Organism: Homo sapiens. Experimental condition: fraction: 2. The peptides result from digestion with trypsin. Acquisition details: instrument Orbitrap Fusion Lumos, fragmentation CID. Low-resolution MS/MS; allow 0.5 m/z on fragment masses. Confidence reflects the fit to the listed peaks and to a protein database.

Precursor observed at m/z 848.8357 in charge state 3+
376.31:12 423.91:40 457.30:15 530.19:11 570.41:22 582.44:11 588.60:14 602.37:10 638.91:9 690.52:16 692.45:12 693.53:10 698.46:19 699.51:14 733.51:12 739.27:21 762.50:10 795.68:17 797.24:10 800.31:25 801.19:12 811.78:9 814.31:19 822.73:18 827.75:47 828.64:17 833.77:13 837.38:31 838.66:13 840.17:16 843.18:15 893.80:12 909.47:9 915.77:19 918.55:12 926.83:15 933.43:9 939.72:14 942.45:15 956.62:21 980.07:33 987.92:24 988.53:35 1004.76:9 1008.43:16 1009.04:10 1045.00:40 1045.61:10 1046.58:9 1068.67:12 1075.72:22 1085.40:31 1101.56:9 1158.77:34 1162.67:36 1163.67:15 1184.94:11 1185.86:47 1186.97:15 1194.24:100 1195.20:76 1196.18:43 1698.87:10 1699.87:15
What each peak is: 376.31: y1, 423.91: y3²⁺, 457.30: b2, 570.41: b3, 698.46: b4, 733.51: y2, 739.27: y9²⁺, 795.68: y10²⁺, 843.18: prec-H2O³⁺, 988.53: y13²⁺, 1045.00: y14²⁺, 1068.67: b7, 1075.72: y5, 1085.40: b15²⁺, 1101.56: y15²⁺, 1162.67: y6, 1163.67: y6+i, 1698.87: b13
Ranked matches: {"[TMT6plex]-NLLQEQLNSLSNDIK[TMT6plex]K[TMT6plex]": "near certain, 99%"}
PTMs: a TMT 6/10/11-plex tag on the N-terminus, a TMT 6/10/11-plex tag on K15 and a TMT 6/10/11-plex tag on K16
Molecular formula: C103[13C]12H197N26[15N]3O34
Share of listed intensity explained: 29%
Cleavages seen: 11 of 15
From protein: WD repeat-containing protein 11 (WDR11, Q9BZH6)
Residues: 885-900
Organism: Homo sapiens
Neutral mass: 2543.485 Da